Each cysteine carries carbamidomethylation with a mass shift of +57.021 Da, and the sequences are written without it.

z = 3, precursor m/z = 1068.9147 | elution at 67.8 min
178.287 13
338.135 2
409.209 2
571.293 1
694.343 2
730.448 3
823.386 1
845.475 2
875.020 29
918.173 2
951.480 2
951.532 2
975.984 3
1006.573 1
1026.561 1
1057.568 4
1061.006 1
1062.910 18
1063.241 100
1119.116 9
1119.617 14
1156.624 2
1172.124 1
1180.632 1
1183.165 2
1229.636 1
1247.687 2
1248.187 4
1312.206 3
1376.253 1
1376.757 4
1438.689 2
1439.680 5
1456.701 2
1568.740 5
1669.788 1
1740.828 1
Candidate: QPEVKEEKPEFDPILLRPVDDLELTVR (high)
Mods: none
Calculated mass: 3203.7078 Da
Explained intensity: 83%
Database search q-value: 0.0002
Protein match: DNA-directed RNA polymerase subunit alpha (rpoA, P0A7Z6)
Location: 239-265
Taxon: Escherichia coli
Precursor neutral mass: 3203.722 Da
Peak labels:
730.45  y6
845.48  y7
1156.62  y10
875.02  y15²⁺
1119.12  y19²⁺
1183.17  y20²⁺
1247.69  y21²⁺
1312.21  y22²⁺
1376.25  y23²⁺
1456.70  b12
1180.63  b20²⁺
338.14  b3-NH3
694.34  b6-NH3
823.39  b7-NH3
951.48  b8-NH3
1438.69  b12-H2O
1439.68  b12-NH3
1172.12  b20-NH3²⁺
1229.64  b21-NH3²⁺
1062.91  prec-H2O³⁺
1063.24  prec-NH3³⁺
1119.62  y19²⁺+i
1248.19  y21²⁺+i

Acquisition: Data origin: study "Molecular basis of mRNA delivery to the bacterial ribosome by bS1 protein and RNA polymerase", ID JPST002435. Material from Escherichia coli was analysed. Digestion was done with trypsin. Setup: Orbitrap Fusion Lumos, HCD.